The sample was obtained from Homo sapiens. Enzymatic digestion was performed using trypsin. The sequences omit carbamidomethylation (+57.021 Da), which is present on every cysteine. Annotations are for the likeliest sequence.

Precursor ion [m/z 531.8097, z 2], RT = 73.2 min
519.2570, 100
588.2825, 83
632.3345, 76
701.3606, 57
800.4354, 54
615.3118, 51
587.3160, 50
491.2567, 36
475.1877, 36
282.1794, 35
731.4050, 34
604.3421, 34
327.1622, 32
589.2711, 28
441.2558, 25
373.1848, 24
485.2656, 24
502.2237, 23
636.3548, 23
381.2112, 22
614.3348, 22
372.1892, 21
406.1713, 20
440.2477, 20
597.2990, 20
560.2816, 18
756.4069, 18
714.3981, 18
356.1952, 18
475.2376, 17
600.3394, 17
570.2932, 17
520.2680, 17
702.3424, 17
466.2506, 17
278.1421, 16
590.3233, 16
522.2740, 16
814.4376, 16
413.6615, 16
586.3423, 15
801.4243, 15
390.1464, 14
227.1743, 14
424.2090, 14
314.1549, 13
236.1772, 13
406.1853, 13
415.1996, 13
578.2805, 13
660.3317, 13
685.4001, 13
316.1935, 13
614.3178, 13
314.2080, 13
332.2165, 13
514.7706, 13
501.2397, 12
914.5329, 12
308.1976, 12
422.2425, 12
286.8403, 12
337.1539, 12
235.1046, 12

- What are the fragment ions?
  519.2570 = b5; 632.3345 = b6; 800.4354 = b8-H2O; 615.3118 = b6-NH3; 491.2567 = a5; 731.4050 = b7; 604.3421 = a6; 502.2237 = b5-NH3; 614.3348 = b6-H2O; 372.1892 = SGNL internal; 406.1713 = b4; 801.4243 = b8-NH3; 227.1743 = y2-H2O; 314.2080 = y3-H2O; 332.2165 = y3; 501.2397 = b5-H2O; 235.1046 = b2

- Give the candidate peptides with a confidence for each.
  #1 FSGNLLVSLL [0.98]

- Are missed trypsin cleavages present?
  Count: 0.

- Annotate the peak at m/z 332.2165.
  That's y3 at m/z 332.2165, in other words the last 3 residues (SLL), charge 1+.

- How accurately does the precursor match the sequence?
  The m/z calculates to 531.8133, so the error is -6.8 ppm.